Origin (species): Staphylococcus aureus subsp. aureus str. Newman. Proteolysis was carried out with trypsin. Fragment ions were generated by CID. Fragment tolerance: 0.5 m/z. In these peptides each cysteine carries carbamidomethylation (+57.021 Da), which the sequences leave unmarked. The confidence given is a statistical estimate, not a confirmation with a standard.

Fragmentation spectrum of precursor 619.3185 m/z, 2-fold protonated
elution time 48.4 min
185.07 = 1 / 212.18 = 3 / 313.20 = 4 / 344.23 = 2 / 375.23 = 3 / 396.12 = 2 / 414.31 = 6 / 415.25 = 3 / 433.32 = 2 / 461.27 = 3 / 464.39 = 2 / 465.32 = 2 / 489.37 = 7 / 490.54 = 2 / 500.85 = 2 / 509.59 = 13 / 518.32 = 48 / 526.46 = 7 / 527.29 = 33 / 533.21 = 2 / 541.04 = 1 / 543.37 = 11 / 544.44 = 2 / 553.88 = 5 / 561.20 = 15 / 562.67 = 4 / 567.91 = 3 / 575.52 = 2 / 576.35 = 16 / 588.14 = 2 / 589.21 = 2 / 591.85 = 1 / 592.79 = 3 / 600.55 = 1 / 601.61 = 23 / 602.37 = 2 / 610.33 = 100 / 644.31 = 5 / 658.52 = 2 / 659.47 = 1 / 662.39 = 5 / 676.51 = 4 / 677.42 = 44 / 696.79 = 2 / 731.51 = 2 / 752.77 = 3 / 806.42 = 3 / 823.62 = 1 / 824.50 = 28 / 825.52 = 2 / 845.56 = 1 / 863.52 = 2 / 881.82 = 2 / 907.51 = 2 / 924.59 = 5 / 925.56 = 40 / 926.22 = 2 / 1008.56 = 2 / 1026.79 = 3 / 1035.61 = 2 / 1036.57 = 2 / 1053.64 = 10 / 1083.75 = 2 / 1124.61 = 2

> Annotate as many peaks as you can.
212.18 is y2; 313.20 is b3; 375.23 is y3; 414.31 is b4; 415.25 is b4 iso1; 489.37 is y4; 490.54 is y4 iso1; 518.32 is y9-H2O 2+; 527.29 is y9 2+; 543.37 is b5-H2O; 561.20 is b5; 576.35 is y5; 610.33 is precursor-H2O 2+; 662.39 is b6; 677.42 is y6; 731.51 is b7-H2O; 806.42 is y7-H2O; 824.50 is y7; 825.52 is y7 iso1; 863.52 is b8; 907.51 is y8-H2O; 925.56 is y8; 1008.56 is b9-H2O; 1035.61 is y9-H2O; 1036.57 is y9-NH3; 1053.64 is y9; 1124.61 is y10

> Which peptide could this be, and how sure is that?
LAQTFTSNYGK[Label:13C(6)15N(2)] - high, 99%

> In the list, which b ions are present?
b3, b4, b5, b6 and b8.